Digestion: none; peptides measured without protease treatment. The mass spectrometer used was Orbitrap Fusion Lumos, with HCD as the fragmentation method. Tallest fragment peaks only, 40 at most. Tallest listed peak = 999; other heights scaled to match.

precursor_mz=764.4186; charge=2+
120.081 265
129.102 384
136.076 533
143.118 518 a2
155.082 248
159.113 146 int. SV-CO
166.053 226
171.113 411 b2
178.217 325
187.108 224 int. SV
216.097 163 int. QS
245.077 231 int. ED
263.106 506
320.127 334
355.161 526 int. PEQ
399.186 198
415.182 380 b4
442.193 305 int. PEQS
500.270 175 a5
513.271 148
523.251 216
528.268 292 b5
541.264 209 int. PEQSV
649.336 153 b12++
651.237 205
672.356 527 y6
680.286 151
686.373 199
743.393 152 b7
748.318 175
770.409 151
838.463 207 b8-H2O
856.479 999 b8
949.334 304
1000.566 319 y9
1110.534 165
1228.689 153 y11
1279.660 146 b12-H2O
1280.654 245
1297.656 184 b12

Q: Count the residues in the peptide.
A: 14 residues in total.

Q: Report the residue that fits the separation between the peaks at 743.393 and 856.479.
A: The gap comes to 113.086. The residue that fits is leucine or isoleucine (L/I), residue mass 113.084.

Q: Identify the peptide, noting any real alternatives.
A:
1. AVEDISKIPEQSVL (confidence 99%)

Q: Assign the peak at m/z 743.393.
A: The ion b7 accounts for m/z 743.393: the first 7 residues (AVEDISK), charge 1+.